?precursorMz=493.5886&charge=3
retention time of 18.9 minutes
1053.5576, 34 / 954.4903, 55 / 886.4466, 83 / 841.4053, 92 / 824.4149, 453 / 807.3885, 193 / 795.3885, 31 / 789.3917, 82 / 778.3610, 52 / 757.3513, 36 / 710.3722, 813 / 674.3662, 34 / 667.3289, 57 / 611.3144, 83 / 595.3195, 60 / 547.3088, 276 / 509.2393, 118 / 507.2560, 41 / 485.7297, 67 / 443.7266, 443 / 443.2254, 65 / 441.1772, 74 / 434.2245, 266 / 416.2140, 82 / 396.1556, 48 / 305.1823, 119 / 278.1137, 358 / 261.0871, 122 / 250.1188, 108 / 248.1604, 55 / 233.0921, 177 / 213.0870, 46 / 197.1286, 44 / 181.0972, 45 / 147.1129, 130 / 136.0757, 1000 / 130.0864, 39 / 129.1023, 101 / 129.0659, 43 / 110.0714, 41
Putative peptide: ENLK[+57.0215]AAQEEYVK
P(correct): 0.35
Peak identities: 129.10 (y1-18), 130.09 (y1-17), 136.08 (immonium Y), 147.11 (y1), 595.32 (b5-18), 667.33 (y5), 778.36 (y6-17), 795.39 (y6)

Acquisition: Taxonomy: Homo sapiens. Recorded for this sample: material: PBMC-derived macrophages; treatment: untreated; time: 48 h; medium: RPMI-1640 with 5% human serum and M-CSF. The digesting enzyme was trypsin. Acquisition: HCD on Orbitrap Exploris 480.